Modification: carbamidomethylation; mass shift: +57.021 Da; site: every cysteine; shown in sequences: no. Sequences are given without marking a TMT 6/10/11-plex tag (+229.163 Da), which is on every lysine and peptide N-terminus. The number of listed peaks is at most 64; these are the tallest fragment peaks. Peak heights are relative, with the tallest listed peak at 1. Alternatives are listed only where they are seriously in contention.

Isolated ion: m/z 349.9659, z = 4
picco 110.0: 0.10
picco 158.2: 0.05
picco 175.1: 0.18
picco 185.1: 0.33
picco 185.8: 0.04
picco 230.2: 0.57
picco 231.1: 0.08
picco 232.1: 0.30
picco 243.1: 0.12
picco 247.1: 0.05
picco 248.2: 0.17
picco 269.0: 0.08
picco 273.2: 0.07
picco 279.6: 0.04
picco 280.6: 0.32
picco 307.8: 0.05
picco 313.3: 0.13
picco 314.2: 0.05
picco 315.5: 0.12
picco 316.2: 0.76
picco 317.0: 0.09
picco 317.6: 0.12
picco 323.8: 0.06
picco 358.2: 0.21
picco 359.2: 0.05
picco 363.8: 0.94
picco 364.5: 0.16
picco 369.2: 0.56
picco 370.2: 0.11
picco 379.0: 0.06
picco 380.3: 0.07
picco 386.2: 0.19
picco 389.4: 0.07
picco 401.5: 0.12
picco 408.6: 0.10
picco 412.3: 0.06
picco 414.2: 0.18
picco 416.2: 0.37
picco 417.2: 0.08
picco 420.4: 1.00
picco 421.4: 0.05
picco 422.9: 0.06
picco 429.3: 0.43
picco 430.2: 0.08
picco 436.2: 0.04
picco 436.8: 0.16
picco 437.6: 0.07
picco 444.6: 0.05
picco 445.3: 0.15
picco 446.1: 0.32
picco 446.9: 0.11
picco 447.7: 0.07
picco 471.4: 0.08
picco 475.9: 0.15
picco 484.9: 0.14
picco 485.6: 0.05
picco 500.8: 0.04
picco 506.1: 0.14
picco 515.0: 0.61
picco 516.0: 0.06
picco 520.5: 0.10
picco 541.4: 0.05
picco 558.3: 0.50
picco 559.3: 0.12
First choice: QAELKHGR (prob. 50%); alternatively QAEIKHGR (prob. 50%)
The sequence fits with Ile and with Leu.
Explained peaks under the best match:
  420.4 y5(2+)
  363.8 y4(2+)
  515.0 b5(2+)
  369.2 y3
  558.3 b3
  429.3 b2
  185.1 y3(2+)
  280.6 y5(3+)
  232.1 y2
  358.2 b1
  175.1 y1
  484.9 y6(2+)
  559.3 b3 M+1
  370.2 y3 M+1
  520.5 y7(2+)
  110.0 Imm-H
  430.2 b2 M+1
  412.3 b2-17
  359.2 b1 M+1

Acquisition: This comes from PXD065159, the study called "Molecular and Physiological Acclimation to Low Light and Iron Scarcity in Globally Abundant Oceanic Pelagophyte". In terms of species, the sample is from Pelagomonas calceolata. Conditions of this sample: strain: CCMP1756; material: cells; medium: Aquil synthetic seawater; mixed conditions: iron replete, deplete and resupply at high and low light, day and night, plus pooled reference; fraction: 9. Proteins were cut into peptides with trypsin. Spectra from LTQ Orbitrap Velos, fragmentation method CID. MS2 resolution: low (0.5 m/z tolerance).